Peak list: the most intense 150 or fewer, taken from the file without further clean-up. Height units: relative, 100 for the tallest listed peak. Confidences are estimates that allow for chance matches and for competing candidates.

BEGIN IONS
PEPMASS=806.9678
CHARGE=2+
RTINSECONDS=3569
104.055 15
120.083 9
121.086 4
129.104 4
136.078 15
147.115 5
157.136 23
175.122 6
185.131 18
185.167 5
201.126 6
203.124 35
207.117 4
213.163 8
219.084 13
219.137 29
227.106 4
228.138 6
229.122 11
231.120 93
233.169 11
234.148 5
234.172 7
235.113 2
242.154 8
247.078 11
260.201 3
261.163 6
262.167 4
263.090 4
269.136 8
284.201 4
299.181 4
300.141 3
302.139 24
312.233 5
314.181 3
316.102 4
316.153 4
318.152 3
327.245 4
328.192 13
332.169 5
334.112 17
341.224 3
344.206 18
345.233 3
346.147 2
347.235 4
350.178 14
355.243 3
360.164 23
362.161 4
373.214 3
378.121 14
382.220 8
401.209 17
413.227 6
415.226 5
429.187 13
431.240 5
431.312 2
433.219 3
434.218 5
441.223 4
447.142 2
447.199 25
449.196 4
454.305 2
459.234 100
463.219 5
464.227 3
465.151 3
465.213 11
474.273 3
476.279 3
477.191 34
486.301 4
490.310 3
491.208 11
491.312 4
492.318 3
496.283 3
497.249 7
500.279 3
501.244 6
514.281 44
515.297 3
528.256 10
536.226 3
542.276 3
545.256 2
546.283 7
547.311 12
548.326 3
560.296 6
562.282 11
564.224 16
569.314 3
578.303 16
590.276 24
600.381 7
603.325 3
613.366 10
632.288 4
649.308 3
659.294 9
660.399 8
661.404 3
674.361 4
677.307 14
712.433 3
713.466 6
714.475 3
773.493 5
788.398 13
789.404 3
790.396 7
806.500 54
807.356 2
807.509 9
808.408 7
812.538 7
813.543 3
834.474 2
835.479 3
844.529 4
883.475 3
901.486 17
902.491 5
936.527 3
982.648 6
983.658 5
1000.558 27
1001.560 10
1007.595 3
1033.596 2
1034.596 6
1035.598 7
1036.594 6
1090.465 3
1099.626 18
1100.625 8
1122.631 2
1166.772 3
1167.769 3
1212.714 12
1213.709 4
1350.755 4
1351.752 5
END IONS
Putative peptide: SDVVLVVINAEEGIR
Match confidence: high, 90%
Not ruled out: n/a
Modified residues: none
Chemical formula: C70H121N19O24
Monoisotopic mass: 1611.8832 Da
Precursor mass error: +23.5 ppm
Bond coverage: 10 of 14
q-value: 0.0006
Protein: GTPase Der (der, A0A1D2JX04)
Position in protein: 258-272
Organism: Brochothrix thermosphacta
Fragment matches: 175.122 -> y1+, 302.139 -> b3+, 345.233 -> y3+, 373.214 -> a4+, 401.209 -> b4+, 474.273 -> y4+, 496.283 -> b5-H2O+, 613.366 -> b6+, 674.361 -> y6+, 712.433 -> b7+, 788.398 -> y7+, 789.404 -> y7+ isotope, 883.475 -> y8-H2O+, 901.486 -> y8+, 902.491 -> y8+ isotope, 1000.558 -> y9+, 1001.560 -> y9+ isotope, 1099.626 -> y10+, 1100.625 -> y10+ isotope, 1122.631 -> b11-NH3+, 1212.714 -> y11+, 1213.709 -> y11+ isotope

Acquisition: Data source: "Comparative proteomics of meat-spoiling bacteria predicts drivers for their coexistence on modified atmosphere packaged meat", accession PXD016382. Digest: trypsin. Spectra from Q Exactive HF-X, fragmentation method HCD.